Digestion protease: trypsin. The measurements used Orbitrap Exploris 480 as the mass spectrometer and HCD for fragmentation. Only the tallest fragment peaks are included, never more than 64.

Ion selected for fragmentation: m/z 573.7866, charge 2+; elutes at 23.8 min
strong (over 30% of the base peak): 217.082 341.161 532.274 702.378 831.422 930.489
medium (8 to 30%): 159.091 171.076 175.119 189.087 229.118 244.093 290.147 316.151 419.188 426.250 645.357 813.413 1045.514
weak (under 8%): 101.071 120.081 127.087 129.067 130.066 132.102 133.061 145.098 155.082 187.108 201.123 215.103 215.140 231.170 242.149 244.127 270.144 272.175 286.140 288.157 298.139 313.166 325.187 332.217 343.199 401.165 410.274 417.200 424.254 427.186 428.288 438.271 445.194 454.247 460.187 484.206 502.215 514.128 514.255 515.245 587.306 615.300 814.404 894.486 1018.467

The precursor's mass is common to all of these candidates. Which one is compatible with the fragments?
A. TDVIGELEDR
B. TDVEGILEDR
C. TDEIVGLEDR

B, i.e. TDVEGILEDR.

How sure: 99%
Fragment matches: {"y1": 175.119, "DV-CO internal": 187.108, "a2": 189.087, "VE-CO internal": 201.123, "DV internal": 215.103, "b2": 217.082, "VE internal": 229.118, "VEG internal": 286.140, "a3": 288.157, "y2": 290.147, "b3-H2O": 298.139, "b3": 316.151, "DVEG internal": 401.165, "a4": 417.200, "y3": 419.188, "b4-H2O": 427.186, "b4": 445.194, "b5-H2O": 484.206, "b5": 502.215, "y4-NH3": 515.245, "y4": 532.274, "a6": 587.306, "b6": 615.300, "y5": 645.357, "y6": 702.378, "y7-H2O": 813.413, "y7": 831.422, "y8": 930.489, "y9": 1045.514}